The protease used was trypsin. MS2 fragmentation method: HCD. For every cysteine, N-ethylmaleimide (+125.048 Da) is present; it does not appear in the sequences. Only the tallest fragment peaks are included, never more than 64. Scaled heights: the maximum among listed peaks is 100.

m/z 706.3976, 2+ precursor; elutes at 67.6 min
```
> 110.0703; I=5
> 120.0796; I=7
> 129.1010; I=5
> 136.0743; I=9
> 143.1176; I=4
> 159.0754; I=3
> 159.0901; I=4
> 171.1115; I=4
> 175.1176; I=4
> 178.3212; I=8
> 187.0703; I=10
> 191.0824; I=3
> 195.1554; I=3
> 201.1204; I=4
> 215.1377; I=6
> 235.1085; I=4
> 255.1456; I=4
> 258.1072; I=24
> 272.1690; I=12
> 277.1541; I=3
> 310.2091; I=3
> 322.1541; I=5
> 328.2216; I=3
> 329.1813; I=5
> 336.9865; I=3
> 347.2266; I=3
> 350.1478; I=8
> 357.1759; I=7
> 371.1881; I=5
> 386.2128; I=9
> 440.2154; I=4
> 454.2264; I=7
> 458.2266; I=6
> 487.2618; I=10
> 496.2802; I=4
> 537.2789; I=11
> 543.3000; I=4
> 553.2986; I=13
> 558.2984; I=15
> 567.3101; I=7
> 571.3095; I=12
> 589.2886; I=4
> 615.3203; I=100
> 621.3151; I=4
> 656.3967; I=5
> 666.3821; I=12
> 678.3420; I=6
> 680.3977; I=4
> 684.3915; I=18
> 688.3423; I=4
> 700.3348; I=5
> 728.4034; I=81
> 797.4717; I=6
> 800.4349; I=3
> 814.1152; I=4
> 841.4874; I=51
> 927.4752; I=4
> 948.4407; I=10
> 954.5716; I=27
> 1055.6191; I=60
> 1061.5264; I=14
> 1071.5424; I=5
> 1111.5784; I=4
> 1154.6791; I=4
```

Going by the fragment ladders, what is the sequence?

The neutral mass is 1410.781 Da for the 2+ precursor at m/z 706.3976.

From a start of water plus a proton (19.018), the y ions read from the C-terminal end:
y1 175.1176: +156.0998 = R
y2 272.1690: +97.0514 = P
y3 386.2128: +114.0438 = N
y4 487.2618: +101.0490 = T
y5 558.2984: +71.0366 = A
y6 615.3203: +57.0219 = G
y7 728.4034: +113.0831 = L/I
y8 841.4874: +113.0840 = L/I
y9 954.5716: +113.0842 = L/I
y10 1055.6191: +101.0475 = T
y11 1154.6791: +99.0600 = V
MH+ minus the last y ion: 257.11 = a gap that may be A + W, or E + Q (this step gives no order)

b ladder from the N-terminus, baseline proton = 1.007:
b(n) 187.0703: +186.0630 = a gap that may be W, or A + D, or E + G (this step gives no order)
b(n) 258.1072: +71.0369 = A
b(n) 357.1759: +99.0687 = V
b(n) 458.2266: +101.0507 = T
b(n) 571.3095: +113.0829 = L/I
b(n) 684.3915: +113.0820 = L/I
b(n) 797.4717: +113.0802 = L/I

Sequence with mass gaps: <186.0630>AVTLLLGATNPR. I and L are not distinguished.

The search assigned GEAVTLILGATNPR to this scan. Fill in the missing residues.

GE weighs 186.064, for the gap of 186.0630.
The peptide's calculated mass is 1410.783 Da.

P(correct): 99%
Fragment matches:
| m/z | ion |
|---|---|
| 175.1176 | y1 |
| 272.1690 | y2 |
| 386.2128 | y3 |
| 487.2618 | y4 |
| 558.2984 | y5 |
| 615.3203 | y6 |
| 728.4034 | y7 |
| 841.4874 | y8 |
| 954.5716 | y9 |
| 1055.6191 | y10 |
| 1154.6791 | y11 |
| 187.0703 | b2 |
| 258.1072 | b3 |
| 357.1759 | b4 |
| 458.2266 | b5 |
| 571.3095 | b6 |
| 684.3915 | b7 |
| 797.4717 | b8 |
| 255.1456 | y2-NH3 |
| 440.2154 | b5-H2O |
| 553.2986 | b6-H2O |
| 666.3821 | b7-H2O |
| 159.0754 | a2 |
| 329.1813 | a4 |
| 656.3967 | a7 |
| 143.1176 | int. AV-CO |
| 171.1115 | int. AV |
| 215.1377 | int. TL |
| 310.2091 | int. TLI-H2O |
| 328.2216 | int. TLI |